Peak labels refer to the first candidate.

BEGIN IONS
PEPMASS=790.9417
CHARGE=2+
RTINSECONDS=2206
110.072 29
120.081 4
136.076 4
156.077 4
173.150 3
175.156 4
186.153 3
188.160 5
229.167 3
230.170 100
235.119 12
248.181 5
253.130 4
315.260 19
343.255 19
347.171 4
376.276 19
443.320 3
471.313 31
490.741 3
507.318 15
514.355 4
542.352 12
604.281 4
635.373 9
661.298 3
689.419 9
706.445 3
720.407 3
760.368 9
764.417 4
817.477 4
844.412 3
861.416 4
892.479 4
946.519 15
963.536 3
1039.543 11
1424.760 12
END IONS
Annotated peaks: {"imm(F)": 120.081, "tag ion": 230.170, "a1": 315.260, "b1": 343.255, "QAF internal": 347.171, "y1": 376.276, "a2": 443.320, "b2": 471.313, "y2": 507.318, "a3": 514.355, "b3": 542.352, "y3": 635.373, "b4": 689.419, "y4": 764.417, "b5": 817.477, "y5": 892.479, "b6": 946.519, "y6": 1039.543}
Sequence: [TMT6plex]-IQAFQEQMK[TMT6plex] (0.99)
Molecular formula: C65[13C]8H119N15[15N]2O19S; Error: -6.9 ppm; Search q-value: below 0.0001; Residues whose order the peaks leave open: none

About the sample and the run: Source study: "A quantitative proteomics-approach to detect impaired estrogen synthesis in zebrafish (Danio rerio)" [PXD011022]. organism=Danio rerio. Conditions of this sample: material: testis; time: 21 days exposure. Proteolysis: trypsin. The instrument in this experiment was Q Exactive.